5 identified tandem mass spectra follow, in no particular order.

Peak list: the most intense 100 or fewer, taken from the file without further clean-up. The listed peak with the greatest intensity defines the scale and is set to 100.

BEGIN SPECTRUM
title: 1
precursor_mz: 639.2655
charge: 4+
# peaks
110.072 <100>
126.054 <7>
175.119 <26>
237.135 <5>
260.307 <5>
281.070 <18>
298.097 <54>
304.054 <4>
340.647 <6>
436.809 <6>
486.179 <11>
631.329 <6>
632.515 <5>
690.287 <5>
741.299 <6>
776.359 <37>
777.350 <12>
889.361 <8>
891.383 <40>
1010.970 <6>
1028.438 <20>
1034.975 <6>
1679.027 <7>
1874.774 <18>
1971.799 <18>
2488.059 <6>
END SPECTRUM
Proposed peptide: C[Carbamidomethyl]HSTPPPHDADSSHHN[Deamidated]GTAEQDR (good)
Calculated mass: 2553.0323 Da
Bond coverage: 9 of 22
Neutral mass: 2553.033 Da
Marked peaks:
immonium H: 110.072
b2: 298.097
y8: 891.383
y7: 776.359
y1: 175.119
y9: 1028.438
y17: 1874.774
y18: 1971.799
b7: 777.350
b4: 486.179
y16++: 889.361
b6++: 340.647
y19+++: 690.287

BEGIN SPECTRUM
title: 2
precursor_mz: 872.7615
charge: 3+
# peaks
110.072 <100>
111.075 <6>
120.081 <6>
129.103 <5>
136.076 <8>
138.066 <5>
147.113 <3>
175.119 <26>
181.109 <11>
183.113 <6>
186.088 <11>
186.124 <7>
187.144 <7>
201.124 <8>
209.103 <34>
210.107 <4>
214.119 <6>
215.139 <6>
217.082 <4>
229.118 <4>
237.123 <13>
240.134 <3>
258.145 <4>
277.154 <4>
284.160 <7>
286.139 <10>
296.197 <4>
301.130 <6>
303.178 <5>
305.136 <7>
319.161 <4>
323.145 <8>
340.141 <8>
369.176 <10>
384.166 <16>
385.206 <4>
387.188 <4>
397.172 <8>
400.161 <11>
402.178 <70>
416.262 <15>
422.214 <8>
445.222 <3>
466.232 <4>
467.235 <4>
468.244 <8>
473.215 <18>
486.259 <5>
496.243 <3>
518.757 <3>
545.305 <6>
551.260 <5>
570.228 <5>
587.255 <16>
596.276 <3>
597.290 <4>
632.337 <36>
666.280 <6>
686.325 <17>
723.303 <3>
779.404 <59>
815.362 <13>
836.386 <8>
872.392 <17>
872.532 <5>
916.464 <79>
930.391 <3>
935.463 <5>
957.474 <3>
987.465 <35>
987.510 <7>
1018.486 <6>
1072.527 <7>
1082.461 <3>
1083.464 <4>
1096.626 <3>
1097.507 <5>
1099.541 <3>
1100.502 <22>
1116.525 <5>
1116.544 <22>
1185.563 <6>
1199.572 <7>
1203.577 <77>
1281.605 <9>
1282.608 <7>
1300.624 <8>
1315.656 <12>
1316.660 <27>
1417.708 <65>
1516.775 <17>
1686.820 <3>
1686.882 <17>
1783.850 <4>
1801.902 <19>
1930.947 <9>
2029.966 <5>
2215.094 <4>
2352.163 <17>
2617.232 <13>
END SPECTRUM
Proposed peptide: TYHANVEN[Deamidated]GLVTLSEAHFSELQR (firm)
Calculated mass: 2615.2616 Da
Bond coverage: 20 of 22
Neutral mass: 2615.263 Da
Marked peaks:
immonium H: 110.072
y7: 916.464
y10: 1203.577
b3: 402.178
y12: 1417.708
y6: 779.404
y5: 632.337
int(HA): 209.103
y11: 1316.660
y1: 175.119
b10: 1100.502
y9: 1116.544
y16: 1801.902
b4: 473.215
y15: 1686.882
b6: 686.325
y13: 1516.775
y21: 2352.163
b5: 587.255
b3-H2O: 384.166
y3: 416.262
b7: 815.362
a2: 237.123
int(HA-CO): 181.109
int(AN): 186.088
int(N[Deamidated]GL): 286.139
y17: 1930.947
int(HAN): 323.145
int(VT): 201.124
int(HANV): 422.214
b12: 1300.624
immonium Y: 136.076
y8: 987.510
int(NV-CO): 186.124
int(TL-CO): 187.144
y19++: 1072.527
b11: 1199.572
immonium H isotope: 111.075
y4: 545.305
immonium F: 120.081
int(TL): 215.139
int(NV): 214.119
int(YH): 301.130
y10-H2O: 1185.563
int(VT-H2O): 183.113
y2: 303.178
b5-NH3: 570.228
int(SE): 217.082
y20: 2215.094
int(N[Deamidated]GLV): 385.206
int(VE): 229.118
int(HA) isotope: 210.107
a4: 445.222
y17-NH3++: 957.474
b8: 930.391
y20-NH3++: 1099.541

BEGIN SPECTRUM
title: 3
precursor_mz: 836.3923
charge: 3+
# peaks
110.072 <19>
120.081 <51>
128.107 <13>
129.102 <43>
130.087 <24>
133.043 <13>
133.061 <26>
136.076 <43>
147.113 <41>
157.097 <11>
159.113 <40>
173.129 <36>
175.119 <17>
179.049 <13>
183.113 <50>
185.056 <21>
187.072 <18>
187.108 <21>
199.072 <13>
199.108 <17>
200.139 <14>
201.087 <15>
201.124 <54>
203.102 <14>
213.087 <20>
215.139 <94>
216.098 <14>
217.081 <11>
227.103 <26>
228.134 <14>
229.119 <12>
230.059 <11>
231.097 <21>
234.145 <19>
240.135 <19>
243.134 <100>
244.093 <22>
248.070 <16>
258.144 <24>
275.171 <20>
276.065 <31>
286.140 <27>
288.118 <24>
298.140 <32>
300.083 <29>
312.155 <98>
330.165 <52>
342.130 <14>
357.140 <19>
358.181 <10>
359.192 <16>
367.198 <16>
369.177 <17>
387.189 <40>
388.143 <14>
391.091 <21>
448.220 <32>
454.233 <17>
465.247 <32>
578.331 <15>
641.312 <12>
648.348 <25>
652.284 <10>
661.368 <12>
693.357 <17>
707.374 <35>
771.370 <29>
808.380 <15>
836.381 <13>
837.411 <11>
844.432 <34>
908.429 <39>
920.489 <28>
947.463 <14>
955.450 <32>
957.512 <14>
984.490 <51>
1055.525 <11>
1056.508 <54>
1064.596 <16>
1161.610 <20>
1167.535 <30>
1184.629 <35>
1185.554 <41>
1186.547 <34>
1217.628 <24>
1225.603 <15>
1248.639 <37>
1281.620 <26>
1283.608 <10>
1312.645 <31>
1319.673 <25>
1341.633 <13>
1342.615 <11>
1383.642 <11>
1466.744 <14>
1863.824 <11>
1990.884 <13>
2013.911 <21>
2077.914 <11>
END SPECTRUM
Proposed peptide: IESVSGAGDC[Carbamidomethyl]FASGFIHGM[Oxidation]LSGYK isolated at M+1 (good)
Calculated mass: 2505.1304 Da
Bond coverage: 11 of 23
Source protein: Uncharacterized protein LOC118262358 (LOC118262358, A0A9R0DUM2)
Species: Spodoptera frugiperda
Neutral mass: 2506.155 Da (M+1 peak)
Marked peaks:
b2: 243.134
b3-H2O: 312.155
a2: 215.139
b3: 330.165
immonium F: 120.081
immonium Y: 136.076
y1-H2O: 129.102
y1: 147.113
y8: 908.429
y12-CH4SO: 1248.639
y7-CH4SO: 707.374
y8-CH4SO: 844.432
y12: 1312.645
y7: 771.370
y13-CH4SO: 1319.673
y1-NH3: 130.087
int(LSG): 258.144
int(AGD): 244.093
y20-CH4SO: 2013.911
y11-CH4SO: 1161.610
int(LSG-H2O): 240.135
immonium H: 110.072
y4: 454.233
y3: 367.198
y11: 1225.603
int(SGA): 216.098
y14-CH4SO: 1466.744
y9-CH4SO: 957.512
y19: 1990.884
immonium C(cam): 133.043
y20: 2077.914

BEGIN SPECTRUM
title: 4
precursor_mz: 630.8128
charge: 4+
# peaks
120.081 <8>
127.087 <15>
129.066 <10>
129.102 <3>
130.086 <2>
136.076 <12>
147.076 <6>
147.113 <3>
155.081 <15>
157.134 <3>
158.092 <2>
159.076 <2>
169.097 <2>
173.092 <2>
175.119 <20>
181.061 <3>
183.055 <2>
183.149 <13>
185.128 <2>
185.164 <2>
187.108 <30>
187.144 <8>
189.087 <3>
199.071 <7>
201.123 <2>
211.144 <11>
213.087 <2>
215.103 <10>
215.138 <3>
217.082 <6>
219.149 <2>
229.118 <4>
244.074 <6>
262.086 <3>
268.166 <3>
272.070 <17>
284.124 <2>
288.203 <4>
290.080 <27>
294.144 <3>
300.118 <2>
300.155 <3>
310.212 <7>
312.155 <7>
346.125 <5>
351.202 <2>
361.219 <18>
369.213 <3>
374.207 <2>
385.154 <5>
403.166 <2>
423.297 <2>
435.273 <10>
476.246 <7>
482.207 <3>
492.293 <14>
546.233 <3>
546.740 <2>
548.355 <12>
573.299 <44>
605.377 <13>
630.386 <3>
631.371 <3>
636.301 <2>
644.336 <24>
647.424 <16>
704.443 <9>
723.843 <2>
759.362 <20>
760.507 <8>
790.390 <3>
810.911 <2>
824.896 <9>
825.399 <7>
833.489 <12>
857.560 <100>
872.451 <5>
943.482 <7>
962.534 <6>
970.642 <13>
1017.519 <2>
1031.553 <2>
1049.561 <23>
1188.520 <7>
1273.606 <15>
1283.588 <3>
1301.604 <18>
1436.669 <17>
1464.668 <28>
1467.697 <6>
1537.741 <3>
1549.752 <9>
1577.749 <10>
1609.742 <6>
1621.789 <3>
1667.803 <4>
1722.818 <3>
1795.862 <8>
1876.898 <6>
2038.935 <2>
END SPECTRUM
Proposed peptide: GPLTIDQGAEAPLYLALDAPDSVR with a calcium ion in place of two protons (+37.947 Da) (unlocalised) (good)
Neutral mass: 2519.222 Da
Marked peaks:
y5: 573.299
b14: 1464.668
y6: 644.336
y7: 759.362
y1: 175.119
y3: 361.219
b13: 1301.604
a14: 1436.669
b2: 155.081
a2: 127.087
a13: 1273.606
immonium Y: 136.076
b15: 1577.749
a15: 1549.752
y17: 1795.862
y4: 476.246
y9: 943.482
b12: 1188.520
b18: 1876.898
y8: 872.451
y15: 1667.803
b13-H2O: 1283.588
b3: 268.166
b4: 369.213
int(ALD): 300.155
y1-NH3: 158.092
y19: 2038.935
b4-H2O: 351.202
int(DAP): 284.124
int(PDS): 300.118
int(PLY): 374.207

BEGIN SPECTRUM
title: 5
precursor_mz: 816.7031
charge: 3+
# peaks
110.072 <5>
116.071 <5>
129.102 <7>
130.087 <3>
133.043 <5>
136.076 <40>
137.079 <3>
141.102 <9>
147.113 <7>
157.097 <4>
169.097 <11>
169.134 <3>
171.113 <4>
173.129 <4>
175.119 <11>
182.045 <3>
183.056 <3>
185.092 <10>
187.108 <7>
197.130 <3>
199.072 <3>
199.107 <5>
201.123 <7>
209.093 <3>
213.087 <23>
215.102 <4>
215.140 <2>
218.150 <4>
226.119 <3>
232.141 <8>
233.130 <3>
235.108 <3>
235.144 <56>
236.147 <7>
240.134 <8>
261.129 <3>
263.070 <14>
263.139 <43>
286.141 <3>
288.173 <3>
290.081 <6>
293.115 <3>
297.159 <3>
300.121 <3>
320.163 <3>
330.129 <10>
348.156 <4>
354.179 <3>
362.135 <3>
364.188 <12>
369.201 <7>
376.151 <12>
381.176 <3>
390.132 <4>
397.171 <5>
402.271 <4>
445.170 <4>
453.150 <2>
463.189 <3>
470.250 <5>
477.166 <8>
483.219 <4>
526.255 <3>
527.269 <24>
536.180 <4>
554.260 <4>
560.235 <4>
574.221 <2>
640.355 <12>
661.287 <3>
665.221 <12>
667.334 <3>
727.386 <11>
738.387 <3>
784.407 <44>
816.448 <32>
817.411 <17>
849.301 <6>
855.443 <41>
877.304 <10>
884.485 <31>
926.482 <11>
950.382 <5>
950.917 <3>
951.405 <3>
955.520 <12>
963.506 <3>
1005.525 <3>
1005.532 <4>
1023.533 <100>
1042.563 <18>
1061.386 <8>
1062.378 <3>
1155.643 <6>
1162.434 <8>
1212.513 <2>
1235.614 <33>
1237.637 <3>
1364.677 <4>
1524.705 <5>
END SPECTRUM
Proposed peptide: YVTPSPDYC[Carbamidomethyl]EPDPAAGSLGTHGR isolated at M+1 (firm)
Calculated mass: 2446.0859 Da
Bond coverage: 14 of 22
Neutral mass: 2447.087 Da (M+1 peak)
Marked peaks:
y11: 1023.533
a2: 235.144
y8: 784.407
b2: 263.139
y9: 855.443
immonium Y: 136.076
y13: 1235.614
y5: 527.269
int(PD): 213.087
int(PDYC[Carbamidomethyl]E): 665.221
b3: 364.188
y6: 640.355
int(PDY): 376.151
y10: 926.482
y7: 727.386
y1: 175.119
int(PA): 169.097
int(PS): 185.092
int(PA-CO): 141.102
y2: 232.141
int(PAA): 240.134
int(VT): 201.123
y3: 369.201
a2 isotope: 236.147
int(C[Carbamidomethyl]E): 290.081
int(TP): 199.107
immonium H: 110.072
immonium C(cam): 133.043
y4: 470.250
int(PSPD): 397.171
int(PSPDY): 560.235
int(PDYC[Carbamidomethyl]): 536.180
int(PS-CO): 157.097
int(VT-CO): 173.129
int(LG): 171.113
immonium Y isotope: 137.079
int(PDPA): 381.176
y11-H2O: 1005.525
int(TPS): 286.141
int(SPD): 300.121

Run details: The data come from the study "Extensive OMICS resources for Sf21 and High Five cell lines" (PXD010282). Species in the dataset: Spodoptera frugiperda and Trichoplusia ni. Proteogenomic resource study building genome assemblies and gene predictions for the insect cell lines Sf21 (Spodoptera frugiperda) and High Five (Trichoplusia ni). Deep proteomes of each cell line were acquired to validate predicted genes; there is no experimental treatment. Protease for the digest: trypsin. Processing: isotope clusters collapsed and converted to charge 1; other peaks left as measured.